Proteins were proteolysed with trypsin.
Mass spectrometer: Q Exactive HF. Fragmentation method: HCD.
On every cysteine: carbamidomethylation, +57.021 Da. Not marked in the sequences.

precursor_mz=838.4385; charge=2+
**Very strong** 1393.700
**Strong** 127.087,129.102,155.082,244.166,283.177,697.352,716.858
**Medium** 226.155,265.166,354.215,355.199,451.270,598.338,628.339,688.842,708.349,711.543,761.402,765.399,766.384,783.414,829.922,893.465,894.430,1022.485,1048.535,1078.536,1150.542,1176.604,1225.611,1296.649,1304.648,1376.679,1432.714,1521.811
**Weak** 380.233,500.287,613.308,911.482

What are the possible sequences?
GPKPAFGQQHQQQPK 0.99

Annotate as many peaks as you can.
127.087 (a(2)), 129.102 (y(1)-H2O), 155.082 (b(2)), 226.155 (y(2)-H2O), 244.166 (y(2)), 265.166 (b(3)-H2O), 283.177 (b(3)), 354.215 (y(3)-H2O), 355.199 (y(3)-NH3), 380.233 (b(4)), 451.270 (b(5)), 500.287 (y(4)), 598.338 (b(6)), 613.308 (y(10)^2+), 628.339 (y(5)), 688.842 (y(12)-NH3^2+), 697.352 (y(12)^2+), 708.349 (b(13)-NH3^2+), 716.858 (b(13)^2+), 761.402 (y(13)^2+), 765.399 (y(6)), 766.384 (b(8)-NH3), 783.414 (b(8)), 829.922 (precursor-NH3^2+), 893.465 (y(7)), 911.482 (b(9)), 1048.535 (b(10)), 1078.536 (y(9)), 1176.604 (b(11)), 1225.611 (y(10)), 1296.649 (y(11)), 1304.648 (b(12)), 1376.679 (y(12)-NH3), 1393.700 (y(12)), 1432.714 (b(13)), 1521.811 (y(13))

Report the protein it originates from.
YLP motif-containing protein 1 (YLPM1, P49750), residues 839 to 853.

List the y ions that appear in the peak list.
y2, y4, y5, y6, y7, y9, y10, y11, y12 and y13.

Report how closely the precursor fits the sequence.
Error in ppm: +2.0 (calculated m/z 838.4368).

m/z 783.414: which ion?
Ion: b(8). m/z: 783.414. Corresponds to the first 8 residues (GPKPAFGQ), charge 1+.